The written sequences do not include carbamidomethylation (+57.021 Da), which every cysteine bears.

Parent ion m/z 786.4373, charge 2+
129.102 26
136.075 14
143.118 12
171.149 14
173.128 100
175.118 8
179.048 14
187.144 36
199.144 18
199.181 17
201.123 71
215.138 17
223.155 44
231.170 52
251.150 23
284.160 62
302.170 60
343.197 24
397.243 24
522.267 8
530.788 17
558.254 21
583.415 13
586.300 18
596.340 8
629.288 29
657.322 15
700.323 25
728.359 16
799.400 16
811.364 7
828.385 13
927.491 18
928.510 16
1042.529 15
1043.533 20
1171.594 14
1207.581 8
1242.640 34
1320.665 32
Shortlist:
1. TVTIQAADKDQAVVL: 99%
Modified residues: none; Calculated monoisotopic mass: 1570.8566 Da; Precursor mass error: +2.2 ppm; Protein: Large ribosomal subunit protein eL28z (RPL28A, O82204); Residues: 56-70; Measured neutral mass: 1570.860 Da
Fragment ions:
129.102 26 ?
136.075 14 ?
143.118 12 ?
171.149 14 int. VV-CO
173.128 100 a2
175.118 8 ?
179.048 14 ?
187.144 36 int. TI-CO
199.144 18 int. VV
199.181 17 ?
201.123 71 b2
215.138 17 int. TI
223.155 44 ?
231.170 52 y2
251.150 23 ?
284.160 62 b3-H2O
302.170 60 b3
343.197 24 int. TIQ
397.243 24 b4-H2O
522.267 8 b10(2+)
530.788 17 ?
558.254 21 ?
583.415 13 ?
586.300 18 b11(2+)
596.340 8 b6-H2O
629.288 29 ?
657.322 15 ?
700.323 25 ?
728.359 16 ?
799.400 16 ?
811.364 7 ?
828.385 13 ?
927.491 18 ?
928.510 16 b9
1042.529 15 ?
1043.533 20 b10
1171.594 14 b11
1207.581 8 ?
1242.640 34 b12
1320.665 32 ?

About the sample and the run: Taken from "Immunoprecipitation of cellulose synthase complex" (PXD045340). Source organism: Arabidopsis thaliana. Experimental condition: material: seedlings; genotype: expressing LTi6b-GFP; treatment: control bait LTi6b-GFP; time: 10 days old; extract: GFP-Trap immunoprecipitation, on-bead trypsin digest. The protease here was trypsin. Instrument used: Q Exactive. Fragmentation used: HCD.